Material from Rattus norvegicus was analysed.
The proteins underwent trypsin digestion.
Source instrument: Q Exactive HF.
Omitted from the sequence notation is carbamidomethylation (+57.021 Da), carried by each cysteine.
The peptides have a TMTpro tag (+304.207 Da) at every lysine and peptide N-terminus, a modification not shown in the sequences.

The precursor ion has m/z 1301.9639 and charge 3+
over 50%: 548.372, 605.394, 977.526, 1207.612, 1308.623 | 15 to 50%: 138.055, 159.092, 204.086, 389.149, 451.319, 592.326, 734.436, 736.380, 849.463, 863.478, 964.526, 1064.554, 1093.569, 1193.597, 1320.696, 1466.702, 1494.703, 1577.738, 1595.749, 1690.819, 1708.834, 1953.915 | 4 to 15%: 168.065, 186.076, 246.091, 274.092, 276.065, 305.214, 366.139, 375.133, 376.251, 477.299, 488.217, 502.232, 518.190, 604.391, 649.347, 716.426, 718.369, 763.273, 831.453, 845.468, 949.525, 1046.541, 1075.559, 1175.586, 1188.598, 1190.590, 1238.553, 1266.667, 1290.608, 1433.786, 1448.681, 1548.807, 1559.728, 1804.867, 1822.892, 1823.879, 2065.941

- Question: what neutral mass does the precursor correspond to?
  First m/z − 1.00728, then × 3: 3902.870 Da.

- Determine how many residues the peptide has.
  29 residues long.

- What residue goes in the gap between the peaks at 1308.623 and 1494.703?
  The match is tryptophan (W): gap 186.080, residue mass 186.079.

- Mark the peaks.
  m/z 451.319: y1
m/z 548.372: y2
m/z 605.394: y3
m/z 734.436: y4
m/z 863.478: y5
m/z 964.526: y6
m/z 1093.569: y7
m/z 1207.612: y8
m/z 1320.696: y9
m/z 1433.786: y10
m/z 1548.807: y11
m/z 376.251: b1
m/z 477.299: b2
m/z 592.326: b3
m/z 649.347: b4
m/z 736.380: b5
m/z 849.463: b6
m/z 977.526: b7
m/z 1064.554: b8
m/z 1193.597: b9
m/z 1308.623: b10
m/z 1494.703: b11
m/z 1595.749: b12
m/z 1708.834: b13
m/z 1822.892: b14
m/z 1953.915: b15
m/z 716.426: y4-H2O
m/z 845.468: y5-H2O
m/z 1075.559: y7-H2O
m/z 1190.590: y8-NH3
m/z 718.369: b5-H2O
m/z 831.453: b6-H2O
m/z 1046.541: b8-H2O
m/z 1175.586: b9-H2O
m/z 1290.608: b10-H2O
m/z 1577.738: b12-H2O
m/z 1690.819: b13-H2O
m/z 1804.867: b14-H2O
m/z 2065.941: b16-NH3
m/z 949.525: a7
m/z 1466.702: a11
m/z 246.091: int. NM
m/z 276.065: int. CD
m/z 375.133: int. NME
m/z 389.149: int. ICD
m/z 488.217: int. LNME
m/z 502.232: int. ICDI
m/z 518.190: int. SEDW
m/z 159.092: imm W
m/z 305.214: tag ion

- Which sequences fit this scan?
  ATDGSLQSEDWTLNMEICDIINETEEGPK
Posterior probability: 0.99